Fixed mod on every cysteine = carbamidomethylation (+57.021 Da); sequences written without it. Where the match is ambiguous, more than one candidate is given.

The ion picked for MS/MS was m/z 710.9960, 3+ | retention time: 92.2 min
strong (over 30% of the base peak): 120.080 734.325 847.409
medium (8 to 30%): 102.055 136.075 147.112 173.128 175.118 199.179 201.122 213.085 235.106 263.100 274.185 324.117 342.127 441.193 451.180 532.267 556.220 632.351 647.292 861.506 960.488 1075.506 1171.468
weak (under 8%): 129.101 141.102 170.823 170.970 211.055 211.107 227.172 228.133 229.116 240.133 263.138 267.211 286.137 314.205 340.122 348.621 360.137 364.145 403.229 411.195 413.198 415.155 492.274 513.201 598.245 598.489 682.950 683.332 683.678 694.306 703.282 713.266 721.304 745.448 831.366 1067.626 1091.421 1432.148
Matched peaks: 175.118 y1+, 274.185 y2+, 403.229 y3+, 532.267 y4+, 647.292 y5+, 734.325 y6+, 847.409 y7+, 960.488 y8+, 1075.506 y9+, 360.137 b3+, 721.304 b6+, 1171.468 b10+, 213.085 b2-H2O+, 342.127 b3-H2O+, 441.193 b4-H2O+, 556.220 b5-H2O+, 703.282 b6-H2O+, 102.055 a1+, 173.128 internal LS-CO, 199.179 internal IL-CO, 201.122 internal LS, 211.107 internal EV-H2O, 227.172 internal IL, 229.116 internal EV, 235.106 internal FS, 263.100 internal DF, 314.205 internal ILS, 364.145 internal TFD, 451.180 internal DFST, 120.080 imm(F)
Proposed sequence: ETEVDFSTFDILSDEEVR
ID confidence: firm, 99%
PTMs: none
Elemental formula: C92H139N21O37
Monoisotopic mass: 2129.9641 Da
Share of listed intensity explained: 74%
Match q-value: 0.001
Source protein: Thioredoxin domain-containing protein (AXG93_17s1020, A0A176VHX6)
Location: 438-455
Protein's organism: Marchantia polymorpha
Observed mass: 2129.966 Da

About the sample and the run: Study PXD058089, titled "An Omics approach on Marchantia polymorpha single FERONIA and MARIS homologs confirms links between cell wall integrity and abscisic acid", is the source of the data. Origin (species): Marchantia polymorpha. Digestion was done with trypsin. Note that the data were acquired on Q Exactive Plus with HCD fragmentation.